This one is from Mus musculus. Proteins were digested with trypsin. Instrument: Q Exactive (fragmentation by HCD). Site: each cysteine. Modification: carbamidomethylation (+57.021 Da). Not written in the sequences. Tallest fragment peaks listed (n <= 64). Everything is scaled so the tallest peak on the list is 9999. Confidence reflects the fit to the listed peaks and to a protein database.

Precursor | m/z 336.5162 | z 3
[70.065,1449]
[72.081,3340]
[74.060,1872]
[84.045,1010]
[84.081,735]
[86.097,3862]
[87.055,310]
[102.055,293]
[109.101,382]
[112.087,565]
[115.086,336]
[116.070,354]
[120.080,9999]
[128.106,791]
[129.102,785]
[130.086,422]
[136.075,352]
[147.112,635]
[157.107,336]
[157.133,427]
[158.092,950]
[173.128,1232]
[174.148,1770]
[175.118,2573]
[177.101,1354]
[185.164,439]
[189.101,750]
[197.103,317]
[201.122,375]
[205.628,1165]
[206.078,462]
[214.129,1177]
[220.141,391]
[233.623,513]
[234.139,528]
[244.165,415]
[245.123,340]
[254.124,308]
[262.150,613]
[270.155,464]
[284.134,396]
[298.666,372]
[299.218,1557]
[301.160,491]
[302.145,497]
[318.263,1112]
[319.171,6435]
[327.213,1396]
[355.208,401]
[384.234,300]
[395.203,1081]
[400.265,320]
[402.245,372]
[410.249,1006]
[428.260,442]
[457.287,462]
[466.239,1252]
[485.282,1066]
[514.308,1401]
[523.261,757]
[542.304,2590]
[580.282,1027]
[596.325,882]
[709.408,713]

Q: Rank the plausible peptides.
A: {"RGLTGGFGSR": 0.99}

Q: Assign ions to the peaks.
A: 175.118 y(1) | 262.150 y(2) | 319.171 y(3) | 466.239 y(4) | 233.623 y(4)²⁺ | 523.261 y(5) | 580.282 y(6) | 214.129 b(2) | 327.213 b(3) | 428.260 b(4) | 485.282 b(5) | 542.304 b(6) | 157.107 y(1)-H2O | 158.092 y(1)-NH3 | 245.123 y(2)-NH3 | 301.160 y(3)-H2O | 302.145 y(3)-NH3 | 197.103 b(2)-NH3 | 410.249 b(4)-H2O | 205.628 b(4)-H2O²⁺ | 234.139 b(5)-H2O²⁺ | 299.218 a(3) | 400.265 a(4) | 457.287 a(5) | 514.308 a(6) | 74.060 Imm-T | 86.097 Imm-L/I | 112.087 Imm-R-NH3 | 120.080 Imm-F

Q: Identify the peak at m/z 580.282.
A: m/z 580.282: y(6), the last 6 residues (GGFGSR), charge 1+.

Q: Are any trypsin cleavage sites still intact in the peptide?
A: Missed cleavages: 1; C-terminal to R1.

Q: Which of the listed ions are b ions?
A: b2, b3, b4, b5 and b6.